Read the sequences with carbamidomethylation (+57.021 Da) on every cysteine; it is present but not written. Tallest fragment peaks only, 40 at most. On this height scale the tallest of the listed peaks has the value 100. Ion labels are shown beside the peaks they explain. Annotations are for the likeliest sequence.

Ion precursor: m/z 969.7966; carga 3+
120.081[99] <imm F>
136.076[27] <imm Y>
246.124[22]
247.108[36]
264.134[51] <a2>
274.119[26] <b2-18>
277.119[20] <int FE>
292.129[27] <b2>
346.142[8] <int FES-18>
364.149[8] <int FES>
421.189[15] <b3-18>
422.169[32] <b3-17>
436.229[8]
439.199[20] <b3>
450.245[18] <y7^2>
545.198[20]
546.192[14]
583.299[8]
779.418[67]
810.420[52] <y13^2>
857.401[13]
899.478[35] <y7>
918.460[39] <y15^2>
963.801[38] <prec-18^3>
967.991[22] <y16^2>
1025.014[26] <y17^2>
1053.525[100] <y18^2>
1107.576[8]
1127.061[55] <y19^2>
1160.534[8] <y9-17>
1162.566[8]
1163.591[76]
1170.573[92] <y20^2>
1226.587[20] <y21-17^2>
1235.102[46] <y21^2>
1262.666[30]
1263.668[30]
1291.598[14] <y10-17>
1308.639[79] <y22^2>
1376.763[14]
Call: QYFESFGNVTDVVIMYDQQTNRPR
Match probability: 0.90
Close rivals: nothing close
Modifications: none; Theoretical neutral mass: 2906.3657 Da; Mass error: +0.8 ppm; Share of listed intensity explained: 73%; Protein match: RRM domain-containing protein (LOC101260765, A0A3Q7J3B1); Location: 127-150; Species: Solanum lycopersicum
Looks chimeric with: EGNFDLVGNNVPVFFNR [z=2] - 436.229 (y3); 583.299 (y4); 779.418 (y6); 1163.591 (y10); 1262.666 (y11)

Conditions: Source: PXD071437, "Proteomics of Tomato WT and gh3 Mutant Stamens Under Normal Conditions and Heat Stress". The biological material was derived from Solanum lycopersicum. Experimental condition: strain: Micro-Tom; material: stamens from 10 mm floral buds. Protease used: trypsin. Data acquired on Q Exactive.